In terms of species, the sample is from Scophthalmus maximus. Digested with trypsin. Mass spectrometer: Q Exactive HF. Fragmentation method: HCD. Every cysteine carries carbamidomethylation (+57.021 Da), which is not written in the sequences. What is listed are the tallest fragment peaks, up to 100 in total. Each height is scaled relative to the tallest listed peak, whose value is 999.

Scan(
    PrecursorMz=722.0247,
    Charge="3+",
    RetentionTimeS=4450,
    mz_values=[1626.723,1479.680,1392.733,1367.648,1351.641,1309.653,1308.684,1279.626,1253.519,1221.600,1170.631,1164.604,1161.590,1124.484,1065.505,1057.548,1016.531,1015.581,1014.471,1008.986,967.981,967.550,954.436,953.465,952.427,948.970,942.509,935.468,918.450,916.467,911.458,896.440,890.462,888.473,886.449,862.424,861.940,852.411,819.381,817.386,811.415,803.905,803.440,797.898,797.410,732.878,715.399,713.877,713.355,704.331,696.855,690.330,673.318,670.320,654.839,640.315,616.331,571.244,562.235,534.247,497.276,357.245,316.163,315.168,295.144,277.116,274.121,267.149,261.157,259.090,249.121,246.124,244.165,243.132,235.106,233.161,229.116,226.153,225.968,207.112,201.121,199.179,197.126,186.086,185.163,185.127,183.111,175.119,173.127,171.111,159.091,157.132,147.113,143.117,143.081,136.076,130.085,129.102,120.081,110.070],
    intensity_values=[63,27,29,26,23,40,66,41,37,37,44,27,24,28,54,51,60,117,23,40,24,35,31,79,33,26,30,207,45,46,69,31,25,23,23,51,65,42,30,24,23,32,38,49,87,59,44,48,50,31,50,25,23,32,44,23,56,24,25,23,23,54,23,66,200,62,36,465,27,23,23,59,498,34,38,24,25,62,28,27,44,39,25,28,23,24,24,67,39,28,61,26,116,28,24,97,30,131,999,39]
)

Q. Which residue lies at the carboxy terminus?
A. Lysine, symbol K.

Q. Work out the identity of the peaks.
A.
mz,ion
147.113,y1 +K
244.165,y2 +P
357.245,y3 +I
1308.684,y11
654.839,y11^2
732.878,y13^2 +GV
797.410,y14^2 +E
861.940,y15^2 +E
935.468,y16^2 +F
1008.986,y17^2 +F
295.144,b2 +FF
571.244,b4 +FE
129.102,y1-H2O
130.085,y1-NH3
226.153,y2-H2O
952.427,b16-NH3^2
267.149,a2
249.121,internal FE-CO
259.090,internal EE
261.157,internal FI
277.116,internal FE
315.168,internal KGE
120.081,imm(F)

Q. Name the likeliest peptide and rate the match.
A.
1. FFFEEGVFDDKGEFIIPK, 0.99